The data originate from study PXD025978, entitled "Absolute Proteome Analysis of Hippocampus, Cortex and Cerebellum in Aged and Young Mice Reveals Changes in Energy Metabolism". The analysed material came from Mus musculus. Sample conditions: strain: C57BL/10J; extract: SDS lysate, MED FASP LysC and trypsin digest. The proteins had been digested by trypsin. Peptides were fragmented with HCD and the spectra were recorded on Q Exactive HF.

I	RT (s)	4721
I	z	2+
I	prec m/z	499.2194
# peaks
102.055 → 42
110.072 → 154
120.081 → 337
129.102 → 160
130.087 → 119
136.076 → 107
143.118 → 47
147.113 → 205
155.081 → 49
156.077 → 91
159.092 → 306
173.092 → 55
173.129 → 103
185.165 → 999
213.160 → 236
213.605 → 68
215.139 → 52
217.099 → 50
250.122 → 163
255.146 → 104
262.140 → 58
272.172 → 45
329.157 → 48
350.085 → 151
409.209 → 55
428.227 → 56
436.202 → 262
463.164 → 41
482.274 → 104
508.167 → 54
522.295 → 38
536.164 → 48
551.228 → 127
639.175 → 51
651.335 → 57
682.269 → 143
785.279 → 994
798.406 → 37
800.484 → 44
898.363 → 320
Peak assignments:
  147.113 y1
  250.122 y2
  436.202 y3
  551.228 y4
  682.269 y5
  785.279 y6
  898.363 y7
  213.160 b2
  129.102 y1-H2O
  130.087 y1-NH3
  185.165 a2
  217.099 int. LC
  350.085 int. CMD
  536.164 int. CMDW
  159.092 imm W
Ranking: {"VLCMDWCK": 0.99}
Modifications: none | Chemical formula: C43H68N10O11S3 | Cleavages seen: 7 of 7 | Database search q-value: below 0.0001 | Protein: Guanine nucleotide-binding protein subunit beta-5 (Gnb5, P62881) | Neutral mass: 996.424 Da